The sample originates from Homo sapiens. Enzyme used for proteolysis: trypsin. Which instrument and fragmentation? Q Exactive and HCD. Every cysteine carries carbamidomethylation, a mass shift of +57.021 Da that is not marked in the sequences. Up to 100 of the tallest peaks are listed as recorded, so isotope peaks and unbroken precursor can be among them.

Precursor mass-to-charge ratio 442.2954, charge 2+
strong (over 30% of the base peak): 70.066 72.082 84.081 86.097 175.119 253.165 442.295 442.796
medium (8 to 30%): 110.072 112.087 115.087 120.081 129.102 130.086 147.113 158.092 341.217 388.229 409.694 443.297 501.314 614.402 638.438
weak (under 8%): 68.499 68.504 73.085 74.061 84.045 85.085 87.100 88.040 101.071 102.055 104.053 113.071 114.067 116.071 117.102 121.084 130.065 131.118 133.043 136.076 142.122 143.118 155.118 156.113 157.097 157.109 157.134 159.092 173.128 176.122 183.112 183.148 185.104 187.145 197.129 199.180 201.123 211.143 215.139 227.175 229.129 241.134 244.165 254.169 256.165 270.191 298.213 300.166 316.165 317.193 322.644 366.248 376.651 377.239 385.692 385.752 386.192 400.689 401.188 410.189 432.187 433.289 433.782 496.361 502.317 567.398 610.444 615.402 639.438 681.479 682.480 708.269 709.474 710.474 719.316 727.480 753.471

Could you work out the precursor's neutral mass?
Neutral mass: 882.576 Da; formula: (m/z − 1.00728) × 2.

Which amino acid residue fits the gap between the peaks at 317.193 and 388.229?
The spacing comes out at 71.036. That corresponds to alanine (A), residue mass 71.037.

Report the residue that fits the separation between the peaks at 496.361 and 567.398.
The gap is 71.037, which matches alanine (A), residue mass 71.037.

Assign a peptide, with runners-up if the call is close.
LRLLAAAR (0.99)

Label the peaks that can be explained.
442.295 -> prec++; 86.097 -> L/I immonium; 442.796 -> prec++ 13C; 175.119 -> y1; 253.165 -> b2-NH3; 614.402 -> y6; 158.092 -> y1-NH3; 501.314 -> y5; 112.087 -> R-NH3 immonium; 388.229 -> y4; 638.438 -> b6; 443.297 -> prec++ 13C2; 229.129 -> y2-NH3; 615.402 -> y6 13C; 270.191 -> b2; 681.479 -> a7; 567.398 -> b5; 366.248 -> b3-NH3; 377.239 -> y7-NH3++; 610.444 -> a6; 753.471 -> y7-NH3; 709.474 -> b7; 385.752 -> y7++; 87.100 -> L/I immonium 13C; 433.782 -> prec-NH3++; 639.438 -> b6 13C; 502.317 -> y5 13C; 176.122 -> y1 13C; 254.169 -> b2-NH3 13C; 256.165 -> internal LAA; 682.480 -> a7 13C; 317.193 -> y3; 157.109 -> y1-H2O; 496.361 -> b4; 298.213 -> internal LLA; 300.166 -> y3-NH3; 710.474 -> b7 13C; 433.289 -> prec-H2O++

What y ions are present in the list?
y1, y3, y4, y5, y6 and y7.

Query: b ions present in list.
b2, b4, b5, b6 and b7.